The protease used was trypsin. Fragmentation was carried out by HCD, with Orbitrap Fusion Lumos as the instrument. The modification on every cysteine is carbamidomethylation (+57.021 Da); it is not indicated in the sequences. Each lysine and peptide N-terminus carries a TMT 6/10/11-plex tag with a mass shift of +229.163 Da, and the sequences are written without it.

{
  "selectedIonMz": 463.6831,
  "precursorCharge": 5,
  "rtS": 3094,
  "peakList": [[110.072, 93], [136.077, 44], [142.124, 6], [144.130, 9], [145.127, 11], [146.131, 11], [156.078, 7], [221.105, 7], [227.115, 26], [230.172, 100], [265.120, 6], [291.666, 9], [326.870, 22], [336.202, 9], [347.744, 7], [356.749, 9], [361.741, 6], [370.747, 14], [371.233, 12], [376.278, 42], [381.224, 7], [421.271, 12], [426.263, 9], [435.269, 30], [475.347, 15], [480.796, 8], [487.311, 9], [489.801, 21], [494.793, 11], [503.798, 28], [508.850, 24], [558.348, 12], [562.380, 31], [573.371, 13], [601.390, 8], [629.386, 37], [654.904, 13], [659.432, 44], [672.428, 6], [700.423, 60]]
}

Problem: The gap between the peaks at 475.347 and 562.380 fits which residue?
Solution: The separation is 87.033, consistent with serine (S) at residue mass 87.032.

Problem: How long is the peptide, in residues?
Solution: The peptide is 11 residues long.

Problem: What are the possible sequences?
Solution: KH(ox)EHYEKPSVK
Assignment confidence: highly likely, 90%
Also possible: -

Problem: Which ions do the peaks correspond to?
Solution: [(376.28, "y1"), (475.35, "y2"), (562.38, "y3"), (659.43, "y4"), (508.85, "y5^2"), (573.37, "y6^2"), (654.90, "y7^2"), (370.75, "b2^2"), (435.27, "b3^2"), (503.80, "b4^2"), (336.20, "b4^3"), (361.74, "b2-18^2"), (426.26, "b3-18^2"), (494.79, "b4-18^2"), (487.31, "internal-EK"), (110.07, "immonium H"), (136.08, "immonium Y"), (230.17, "tag ion")]

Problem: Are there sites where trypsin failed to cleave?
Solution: Yes, 1: after K1.

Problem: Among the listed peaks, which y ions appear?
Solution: y1, y2, y3, y4, y5, y6 and y7.

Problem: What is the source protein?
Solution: Small ribosomal subunit protein bS21 (rpsU, B8FUM7), residues 34 to 44.

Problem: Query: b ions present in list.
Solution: b2, b3 and b4.